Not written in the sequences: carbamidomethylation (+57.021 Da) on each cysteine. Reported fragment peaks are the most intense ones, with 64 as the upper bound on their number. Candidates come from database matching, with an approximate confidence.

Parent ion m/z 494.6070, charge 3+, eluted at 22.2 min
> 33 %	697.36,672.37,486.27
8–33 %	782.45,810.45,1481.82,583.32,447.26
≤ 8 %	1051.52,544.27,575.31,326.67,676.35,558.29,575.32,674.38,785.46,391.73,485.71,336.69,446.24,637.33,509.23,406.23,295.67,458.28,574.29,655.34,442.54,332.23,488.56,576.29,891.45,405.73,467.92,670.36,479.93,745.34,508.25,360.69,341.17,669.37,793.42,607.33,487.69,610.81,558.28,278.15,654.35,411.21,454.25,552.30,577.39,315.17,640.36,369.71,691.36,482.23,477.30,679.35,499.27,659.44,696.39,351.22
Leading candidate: SRELPNLPQDGKK 99%
Modified residues: none
Molecular formula: C63H108N20O21
Neutral mass: 1480.799 Da
Order taken from the database: S1-L4, G11-K13
Peak identities:
697.36 → b_6
672.37 → y_6
486.27 → b_4
782.45 → a_7
810.45 → b_7
583.32 → b_5
447.26 → y_4
575.31 → y_5
558.29 → y_5-NH3
785.46 → y_7
336.69 → y_6++
655.34 → y_6-NH3
332.23 → y_3
405.73 → b_7++
669.37 → a_6
793.42 → b_7-NH3
654.35 → y_6-H2O
454.25 → b_8++
679.35 → b_6-H2O

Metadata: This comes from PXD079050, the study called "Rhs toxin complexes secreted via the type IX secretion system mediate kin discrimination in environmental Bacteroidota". This one is from Chryseobacterium nematophagum. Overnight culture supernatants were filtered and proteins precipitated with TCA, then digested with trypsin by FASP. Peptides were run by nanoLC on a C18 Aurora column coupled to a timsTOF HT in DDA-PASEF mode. Sample conditions: material: culture supernatant (secreted proteins); genotype: wild type; time: overnight culture; extract: TCA precipitation. Proteins were cut into peptides with trypsin. The spectra were recorded on timsTOF HT.